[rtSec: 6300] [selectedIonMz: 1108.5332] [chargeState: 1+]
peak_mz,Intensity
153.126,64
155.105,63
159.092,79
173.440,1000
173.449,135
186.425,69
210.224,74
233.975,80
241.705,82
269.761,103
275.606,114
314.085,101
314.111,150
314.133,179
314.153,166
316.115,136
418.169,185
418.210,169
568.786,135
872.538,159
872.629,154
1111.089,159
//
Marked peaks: 418.210 -> y3 +VNW | 316.115 -> b3 +AED | 159.092 -> immonium W
Interpretation: AEDVIYVNW - 0.90
Elemental formula: C52H73N11O16
Matched intensity: 11%
Source protein: Dipeptidyl peptidase 3 (DPP3, Q9NY33)
Position in protein: 535-543
Order taken from the database: A1-D3, V4-Y6, V7-W9

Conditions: Sample source (organism): Homo sapiens. Data were acquired on peptides that had not been treated with a protease. Acquisition was done on Orbitrap Fusion.